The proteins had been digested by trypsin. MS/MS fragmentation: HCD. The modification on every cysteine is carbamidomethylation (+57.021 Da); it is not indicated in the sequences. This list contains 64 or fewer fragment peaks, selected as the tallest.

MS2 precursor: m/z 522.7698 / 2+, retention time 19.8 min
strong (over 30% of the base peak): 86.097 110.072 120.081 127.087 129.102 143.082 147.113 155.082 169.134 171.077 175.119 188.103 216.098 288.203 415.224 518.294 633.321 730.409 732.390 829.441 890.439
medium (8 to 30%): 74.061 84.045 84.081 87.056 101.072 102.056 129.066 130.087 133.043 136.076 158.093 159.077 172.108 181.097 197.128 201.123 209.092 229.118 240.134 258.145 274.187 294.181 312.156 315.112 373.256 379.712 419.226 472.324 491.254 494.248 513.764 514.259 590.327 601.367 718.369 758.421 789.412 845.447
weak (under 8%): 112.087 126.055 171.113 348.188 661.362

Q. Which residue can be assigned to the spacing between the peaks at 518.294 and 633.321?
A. The separation is 115.027, consistent with aspartate (D) at residue mass 115.027.

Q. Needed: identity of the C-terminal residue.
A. R, arginine.

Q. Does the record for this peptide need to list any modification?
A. No, none.

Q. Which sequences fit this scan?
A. NTPVDTEIR, confident, 99%

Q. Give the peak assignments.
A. 829.44 = y7 | 86.10 = immonium L/I | 633.32 = y5 | 188.10 = a2 | 175.12 = y1 | 415.22 = y7 2+ | 732.39 = y6 | 518.29 = y4 | 216.10 = b2 | 288.20 = y2 | 74.06 = immonium T | 84.05 = immonium E-H2O | 87.06 = a1 | 312.16 = int PVD | 514.26 = p-NH3 2+ | 102.06 = immonium E | 513.76 = p-H2O 2+ | 158.09 = y1-NH3 | 112.09 = immonium R-NH3

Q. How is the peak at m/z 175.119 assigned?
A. The signal at m/z 175.119 is annotated y1: the last residue (R), charge 1+.

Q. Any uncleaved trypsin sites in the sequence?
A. Missed sites: 0.

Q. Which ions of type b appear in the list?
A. b2.

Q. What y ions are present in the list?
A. y1, y2, y4, y5, y6 and y7.